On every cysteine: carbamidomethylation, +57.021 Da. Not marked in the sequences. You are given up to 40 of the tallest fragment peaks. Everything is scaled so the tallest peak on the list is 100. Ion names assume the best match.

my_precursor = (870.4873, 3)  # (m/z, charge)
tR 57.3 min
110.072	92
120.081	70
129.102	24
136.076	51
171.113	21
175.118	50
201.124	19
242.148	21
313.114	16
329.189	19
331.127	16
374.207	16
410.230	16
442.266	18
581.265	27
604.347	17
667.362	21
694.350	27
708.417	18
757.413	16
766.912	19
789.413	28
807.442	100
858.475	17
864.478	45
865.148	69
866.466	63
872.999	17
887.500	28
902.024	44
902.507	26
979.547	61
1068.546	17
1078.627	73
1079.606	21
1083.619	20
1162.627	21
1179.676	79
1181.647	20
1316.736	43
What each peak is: y_1 +R 175.118; y_5 604.347; y_7 +YV 866.466; y_8 +L 979.547; y_9 +V 1078.627; y_10 +T 1179.676; y_11 +H 1316.736; y_15^2 902.024; y_18^2 +HLI 1083.619; b_3 +ESN 331.127; b_5 +IH 581.265; b_6 +L 694.350; b_7 +I 807.442; b_3-H2O 313.114; b_7-H2O 789.413; b_10-H2O 1162.627; b_13-H2O^2 757.413; parent-H2O^3 864.478; int TV 201.124; int IPY 374.207; immonium H 110.072; immonium Y 136.076
Putative IDs: {"ESNIHLIPYIIHTVLYVLNTTR": 0.99}
Modified residues: none; Molecular formula: C121H193N31O33; Calculated mass: 2608.4377 Da; Precursor error: +0.9 ppm; Explained intensity: 67%; Taxon: Homo sapiens; Precursor neutral mass: 2608.440 Da

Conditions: Sample species: Homo sapiens. The enzyme used for digestion was trypsin. Tandem mass spectra were obtained by HCD.